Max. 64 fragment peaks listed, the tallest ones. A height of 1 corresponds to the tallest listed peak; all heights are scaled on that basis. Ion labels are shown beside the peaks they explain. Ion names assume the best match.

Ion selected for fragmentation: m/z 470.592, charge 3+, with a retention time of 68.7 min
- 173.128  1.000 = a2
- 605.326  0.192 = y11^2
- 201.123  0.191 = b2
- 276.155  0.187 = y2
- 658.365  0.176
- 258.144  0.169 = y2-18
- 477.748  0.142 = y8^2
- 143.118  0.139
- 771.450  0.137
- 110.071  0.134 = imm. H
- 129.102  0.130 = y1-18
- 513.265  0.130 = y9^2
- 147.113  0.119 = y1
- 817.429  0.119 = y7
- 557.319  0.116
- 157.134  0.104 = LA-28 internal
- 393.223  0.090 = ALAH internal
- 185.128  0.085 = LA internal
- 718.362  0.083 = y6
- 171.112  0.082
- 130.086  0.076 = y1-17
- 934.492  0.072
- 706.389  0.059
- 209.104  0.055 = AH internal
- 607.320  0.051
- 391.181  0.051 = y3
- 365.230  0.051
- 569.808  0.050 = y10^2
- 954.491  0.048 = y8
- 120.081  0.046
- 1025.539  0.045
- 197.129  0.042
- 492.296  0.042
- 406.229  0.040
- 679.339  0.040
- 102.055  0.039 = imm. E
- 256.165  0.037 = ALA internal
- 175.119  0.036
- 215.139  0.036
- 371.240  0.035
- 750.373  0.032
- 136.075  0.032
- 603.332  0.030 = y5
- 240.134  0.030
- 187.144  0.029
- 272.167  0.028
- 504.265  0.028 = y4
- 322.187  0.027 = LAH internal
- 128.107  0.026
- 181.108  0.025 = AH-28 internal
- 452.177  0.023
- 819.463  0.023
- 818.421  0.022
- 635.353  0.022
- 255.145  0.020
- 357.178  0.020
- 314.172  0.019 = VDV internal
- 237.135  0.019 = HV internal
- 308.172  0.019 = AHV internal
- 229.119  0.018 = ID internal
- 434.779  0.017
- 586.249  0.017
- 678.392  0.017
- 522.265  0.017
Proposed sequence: SLALAHVDVIDEK
Reliability: confident
Could also be: nothing close
Mods: none | Source protein: plastoquinol--plastocyanin reductase (AXG93_3384s1660, A0A176WH77) | Observed mass: 1408.754 Da | Specificity: one end was not made by the enzyme | Residues the ladder does not order: S1-L2

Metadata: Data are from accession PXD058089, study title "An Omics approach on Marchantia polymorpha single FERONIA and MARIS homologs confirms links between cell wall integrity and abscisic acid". Origin (species): Marchantia polymorpha. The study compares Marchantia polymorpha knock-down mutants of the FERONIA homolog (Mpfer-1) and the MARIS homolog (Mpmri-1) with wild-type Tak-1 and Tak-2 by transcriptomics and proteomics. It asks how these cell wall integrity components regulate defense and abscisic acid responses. Sample conditions: run type: fraction series; material: thallus with rhizoids; pooled conditions: Tak-1, Tak-2, Mpfer-1, Mpmri-1; extract: strong cation exchange fractionation; fraction: SCX fraction 7. Proteolysis: trypsin. Spectra were acquired by HCD fragmentation; the instrument was Q Exactive Plus.